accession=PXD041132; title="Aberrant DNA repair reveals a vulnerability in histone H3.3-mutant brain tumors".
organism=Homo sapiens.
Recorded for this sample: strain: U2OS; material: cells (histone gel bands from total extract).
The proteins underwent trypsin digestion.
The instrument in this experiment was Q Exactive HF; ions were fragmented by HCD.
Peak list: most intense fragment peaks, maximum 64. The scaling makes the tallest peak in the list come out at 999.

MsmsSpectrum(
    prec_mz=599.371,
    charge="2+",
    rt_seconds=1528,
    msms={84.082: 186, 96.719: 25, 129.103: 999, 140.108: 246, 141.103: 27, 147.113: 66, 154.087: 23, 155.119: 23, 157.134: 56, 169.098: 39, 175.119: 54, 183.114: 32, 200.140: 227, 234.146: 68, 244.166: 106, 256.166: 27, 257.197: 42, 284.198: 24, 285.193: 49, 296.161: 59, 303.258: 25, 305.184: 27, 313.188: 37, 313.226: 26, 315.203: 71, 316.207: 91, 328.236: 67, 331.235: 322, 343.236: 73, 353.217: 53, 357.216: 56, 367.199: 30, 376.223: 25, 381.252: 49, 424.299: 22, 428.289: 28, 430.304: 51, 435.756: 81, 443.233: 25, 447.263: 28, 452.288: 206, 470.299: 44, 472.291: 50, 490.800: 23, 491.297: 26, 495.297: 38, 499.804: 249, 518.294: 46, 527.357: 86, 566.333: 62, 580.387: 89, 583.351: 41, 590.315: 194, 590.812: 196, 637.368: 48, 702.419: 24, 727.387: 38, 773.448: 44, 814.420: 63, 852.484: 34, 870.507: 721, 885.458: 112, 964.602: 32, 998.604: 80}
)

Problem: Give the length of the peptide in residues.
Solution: The peptide is 12 residues long.

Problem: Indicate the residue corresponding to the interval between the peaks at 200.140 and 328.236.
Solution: The separation is 128.096, consistent with lysine (K) at residue mass 128.095.

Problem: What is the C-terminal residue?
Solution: Lysine, K.

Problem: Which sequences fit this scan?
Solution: AKKPAK[Propionyl]AAAASK
Posterior probability: 0.90
Alternatives: -

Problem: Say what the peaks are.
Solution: 147.113 is y1 +K, 234.146 is y2 +S, 305.184 is y3 +A, 376.223 is y4 +A, 447.263 is y5 +A, 518.294 is y6 +A, 702.419 is y7 +K[Propionyl], 773.448 is y8 +A, 870.507 is y9 +P, 435.756 is y9++, 998.604 is y10 +K, 499.804 is y10++, 200.140 is b2 +AK, 328.236 is b3 +K, 964.602 is b10, 129.103 is y1-H2O, 490.800 is y10-H2O++, 491.297 is y10-NH3++, 183.114 is b2-NH3, 353.217 is int(PAK[Propionyl]), 495.297 is int(PAK[Propionyl]AA), 566.333 is int(PAK[Propionyl]AAA), 84.082 is imm(K-NH3)